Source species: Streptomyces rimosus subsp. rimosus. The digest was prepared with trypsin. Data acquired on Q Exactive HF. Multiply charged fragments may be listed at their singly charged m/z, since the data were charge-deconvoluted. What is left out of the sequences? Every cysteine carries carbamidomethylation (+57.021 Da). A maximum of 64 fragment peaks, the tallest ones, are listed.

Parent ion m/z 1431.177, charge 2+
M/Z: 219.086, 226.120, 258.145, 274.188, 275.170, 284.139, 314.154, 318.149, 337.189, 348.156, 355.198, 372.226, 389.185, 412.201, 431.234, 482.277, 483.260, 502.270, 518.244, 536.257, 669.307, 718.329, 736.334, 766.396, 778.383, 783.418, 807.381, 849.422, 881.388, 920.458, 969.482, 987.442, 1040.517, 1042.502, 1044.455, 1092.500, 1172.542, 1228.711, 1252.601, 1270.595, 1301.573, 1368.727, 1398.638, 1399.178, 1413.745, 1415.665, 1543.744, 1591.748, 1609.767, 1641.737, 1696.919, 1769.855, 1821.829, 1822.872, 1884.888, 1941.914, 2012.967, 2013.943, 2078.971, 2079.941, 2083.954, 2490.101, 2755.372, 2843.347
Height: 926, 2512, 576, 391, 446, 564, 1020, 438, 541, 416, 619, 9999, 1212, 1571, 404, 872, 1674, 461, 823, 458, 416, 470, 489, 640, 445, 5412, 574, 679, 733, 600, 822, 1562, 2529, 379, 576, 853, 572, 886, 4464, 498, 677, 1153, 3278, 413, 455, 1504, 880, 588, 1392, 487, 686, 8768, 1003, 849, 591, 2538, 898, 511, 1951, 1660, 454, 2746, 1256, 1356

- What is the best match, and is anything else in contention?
  ISMVAFEAAGDPEKYPDAGEPWQPQK
Reliability: 0.99

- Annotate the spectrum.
  internal-QP = 226.120, y2-NH3 = 258.145, y2 = 275.170, internal-PW = 284.139, b3-H2O = 314.154, internal-SMV = 318.149, internal-AFE = 348.156, y3-NH3 = 355.198, y3 = 372.226, internal-SMVA = 389.185, internal-PWQ = 412.201, b4 = 431.234, y4-H2O = 482.277, y4-NH3 = 483.260, b5 = 502.270, y6-NH3 = 766.396, b7 = 778.383, y6 = 783.418, b8 = 849.422, b9 = 920.458, y8 = 969.482, y9 = 1040.517, y19²⁺ = 1042.502, b11 = 1092.500, b22-H2O²⁺ = 1172.542, y11 = 1252.601, y12-NH3 = 1398.638, y12 = 1415.665, y13 = 1543.744, b15-H2O = 1591.748, b15 = 1609.767, y15 = 1769.855, b17 = 1821.829, y16 = 1884.888, y17 = 1941.914, y18 = 2012.967, b20 = 2078.971, y19 = 2083.954, b23 = 2490.101

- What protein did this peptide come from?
  Mycothiol S-conjugate amidase (mca2, A0ABY3YZN6), residues 150 to 175.

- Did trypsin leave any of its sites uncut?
  Yes: after K14 (1 in all).

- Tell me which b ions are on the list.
  b4, b5, b7, b8, b9, b11, b15, b17, b20 and b23.